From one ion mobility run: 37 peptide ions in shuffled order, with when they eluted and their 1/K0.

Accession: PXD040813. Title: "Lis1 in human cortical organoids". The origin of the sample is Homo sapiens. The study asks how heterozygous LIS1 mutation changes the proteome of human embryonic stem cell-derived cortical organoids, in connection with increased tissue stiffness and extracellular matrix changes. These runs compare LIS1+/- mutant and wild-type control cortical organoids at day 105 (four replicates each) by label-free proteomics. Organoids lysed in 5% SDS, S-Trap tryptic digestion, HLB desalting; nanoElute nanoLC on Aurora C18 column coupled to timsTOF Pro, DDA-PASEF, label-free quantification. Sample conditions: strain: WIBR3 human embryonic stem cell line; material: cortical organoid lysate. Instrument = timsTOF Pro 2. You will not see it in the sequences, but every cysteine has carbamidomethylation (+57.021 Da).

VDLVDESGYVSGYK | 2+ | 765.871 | 49.7 min | 0.989
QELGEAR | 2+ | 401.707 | 4.4 min | 0.769
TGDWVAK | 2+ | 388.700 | 12.1 min | 0.692
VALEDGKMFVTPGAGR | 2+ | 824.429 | 44.2 min | 1.030
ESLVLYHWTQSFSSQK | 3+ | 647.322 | 58.1 min | 0.865
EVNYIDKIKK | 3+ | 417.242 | 19.1 min | 0.679
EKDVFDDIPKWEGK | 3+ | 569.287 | 50.3 min | 0.847
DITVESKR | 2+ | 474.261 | 7.1 min | 0.790
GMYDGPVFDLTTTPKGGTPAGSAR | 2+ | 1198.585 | 54.7 min | 1.238
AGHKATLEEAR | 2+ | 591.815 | 3.8 min | 0.873
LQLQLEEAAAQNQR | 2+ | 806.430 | 42.6 min | 1.010
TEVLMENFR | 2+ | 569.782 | 43.2 min | 0.871
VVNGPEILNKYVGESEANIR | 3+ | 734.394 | 56.8 min | 0.970
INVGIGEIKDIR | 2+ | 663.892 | 47.0 min | 0.971
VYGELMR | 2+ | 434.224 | 24.7 min | 0.761
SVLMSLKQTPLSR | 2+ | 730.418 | 45.0 min | 1.011
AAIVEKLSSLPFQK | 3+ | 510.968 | 54.1 min | 0.806
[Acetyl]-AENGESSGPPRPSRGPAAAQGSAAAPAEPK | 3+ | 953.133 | 24.5 min | 0.978
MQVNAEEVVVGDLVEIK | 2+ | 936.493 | 73.7 min | 1.093
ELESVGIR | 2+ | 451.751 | 26.1 min | 0.767
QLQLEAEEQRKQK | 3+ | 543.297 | 10.2 min | 0.779
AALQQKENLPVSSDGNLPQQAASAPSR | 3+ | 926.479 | 39.7 min | 0.970
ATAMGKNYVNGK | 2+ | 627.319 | 8.2 min | 0.921
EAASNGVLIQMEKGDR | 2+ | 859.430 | 34.1 min | 1.088
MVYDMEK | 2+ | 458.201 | 21.3 min | 0.777
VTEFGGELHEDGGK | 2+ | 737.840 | 22.6 min | 0.965
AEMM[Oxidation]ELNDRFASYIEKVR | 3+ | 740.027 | 56.9 min | 0.900
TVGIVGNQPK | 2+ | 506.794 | 16.4 min | 0.833
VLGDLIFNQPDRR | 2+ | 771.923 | 50.5 min | 1.020
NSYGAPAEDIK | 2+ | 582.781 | 21.6 min | 0.849
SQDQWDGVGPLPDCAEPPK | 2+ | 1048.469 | 52.5 min | 1.116
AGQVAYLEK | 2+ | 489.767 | 19.1 min | 0.795
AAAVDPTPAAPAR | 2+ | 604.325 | 19.3 min | 0.856
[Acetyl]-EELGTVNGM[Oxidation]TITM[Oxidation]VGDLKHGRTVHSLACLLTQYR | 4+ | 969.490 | 81.1 min | 1.062
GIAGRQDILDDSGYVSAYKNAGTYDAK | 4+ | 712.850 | 50.4 min | 0.940
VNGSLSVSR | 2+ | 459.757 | 12.8 min | 0.778
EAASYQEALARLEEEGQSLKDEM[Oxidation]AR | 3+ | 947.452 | 62.2 min | 1.039